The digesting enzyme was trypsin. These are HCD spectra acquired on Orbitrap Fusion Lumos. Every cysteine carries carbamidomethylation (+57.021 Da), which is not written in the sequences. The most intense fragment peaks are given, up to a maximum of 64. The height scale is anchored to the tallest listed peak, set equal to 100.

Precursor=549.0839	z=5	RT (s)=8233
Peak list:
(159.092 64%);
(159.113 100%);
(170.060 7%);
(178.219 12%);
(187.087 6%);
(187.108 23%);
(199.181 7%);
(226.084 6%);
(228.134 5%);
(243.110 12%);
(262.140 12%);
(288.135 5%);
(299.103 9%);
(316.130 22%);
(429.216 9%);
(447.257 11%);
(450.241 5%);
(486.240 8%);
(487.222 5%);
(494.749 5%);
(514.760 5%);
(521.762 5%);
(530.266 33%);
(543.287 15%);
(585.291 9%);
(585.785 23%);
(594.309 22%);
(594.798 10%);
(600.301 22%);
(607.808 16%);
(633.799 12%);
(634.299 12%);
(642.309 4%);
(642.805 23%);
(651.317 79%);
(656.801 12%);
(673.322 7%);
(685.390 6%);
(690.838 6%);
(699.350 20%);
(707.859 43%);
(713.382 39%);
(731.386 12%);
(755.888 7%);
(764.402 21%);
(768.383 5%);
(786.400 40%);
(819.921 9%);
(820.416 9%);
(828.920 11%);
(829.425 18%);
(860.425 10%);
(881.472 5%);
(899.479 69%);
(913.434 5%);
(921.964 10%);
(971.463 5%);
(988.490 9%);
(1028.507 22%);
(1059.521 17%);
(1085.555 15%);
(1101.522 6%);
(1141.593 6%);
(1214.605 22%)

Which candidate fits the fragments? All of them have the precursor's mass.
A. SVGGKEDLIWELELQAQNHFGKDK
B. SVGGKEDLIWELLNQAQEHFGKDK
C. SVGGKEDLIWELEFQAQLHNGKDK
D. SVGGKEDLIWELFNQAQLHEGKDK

(B)
b and y ions matched: 16 for A, 22 for B, 15 for C and 15 for D.

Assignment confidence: 99%
Peak identities: 262.14 = y2+ | 447.26 = y4+ | 731.39 = y6+ | 860.43 = y7+ | 988.49 = y8+ | 494.75 = y8++ | 1059.52 = y9+ | 530.27 = y9++ | 651.32 = y11++ | 707.86 = y12++ | 764.40 = y13++ | 828.92 = y14++ | 921.96 = y15++ | 187.11 = b2+ | 673.32 = b7+ | 786.40 = b8+ | 899.48 = b9+ | 450.24 = b9++ | 1085.56 = b10+ | 543.29 = b10++ | 1214.61 = b11+ | 607.81 = b11++ | 713.38 = y6-H2O+ | 971.46 = y8-NH3+ | 486.24 = y8-NH3++ | 585.29 = y10-H2O++ | 585.79 = y10-NH3++ | 642.31 = y11-H2O++ | 642.81 = y11-NH3++ | 699.35 = y12-NH3++ | 755.89 = y13-NH3++ | 819.92 = y14-H2O++ | 820.42 = y14-NH3++ | 768.38 = b8-H2O+ | 881.47 = b9-H2O+ | 159.11 = a2+ | 228.13 = int(LN) | 243.11 = int(NQ) | 288.14 = int(WE-CO) | 316.13 = int(WE) | 429.22 = int(IWE) | 159.09 = immonium W | 829.43 = y14++ M+1